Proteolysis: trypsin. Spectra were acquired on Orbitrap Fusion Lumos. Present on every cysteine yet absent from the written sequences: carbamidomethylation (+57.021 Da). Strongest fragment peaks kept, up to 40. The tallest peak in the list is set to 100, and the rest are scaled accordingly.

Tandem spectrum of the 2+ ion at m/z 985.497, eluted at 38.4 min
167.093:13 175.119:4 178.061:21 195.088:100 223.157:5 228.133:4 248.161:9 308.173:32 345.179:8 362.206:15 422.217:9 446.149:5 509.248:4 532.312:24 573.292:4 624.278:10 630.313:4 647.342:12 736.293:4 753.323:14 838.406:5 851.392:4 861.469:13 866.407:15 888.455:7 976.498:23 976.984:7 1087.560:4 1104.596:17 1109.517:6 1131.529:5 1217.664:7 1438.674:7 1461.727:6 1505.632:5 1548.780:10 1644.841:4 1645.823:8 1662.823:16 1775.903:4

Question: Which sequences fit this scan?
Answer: GHINSDEIKDTIDGLNTK, near certain, 99%

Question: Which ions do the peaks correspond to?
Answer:
  167.093 a2
  195.088 b2
  228.133 IN internal
  248.161 y2
  308.173 b3
  345.179 y3-NH3
  362.206 y3
  422.217 b4
  509.248 b5
  532.312 y5
  624.278 b6
  630.313 y6-NH3
  647.342 y6
  736.293 b7-NH3
  753.323 b7
  838.406 a8
  861.469 y8
  866.407 b8
  888.455 y16^2
  976.498 y9
  976.984 precursor-NH3^2
  1087.560 y10-NH3
  1104.596 y10
  1109.517 b10
  1217.664 y11
  1438.674 b13
  1461.727 y13
  1548.780 y14
  1645.823 y15-NH3
  1662.823 y15
  1775.903 y16

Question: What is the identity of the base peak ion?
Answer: At m/z 195.088 the ion is b2, which denotes the first 2 residues (GH), charge 1+.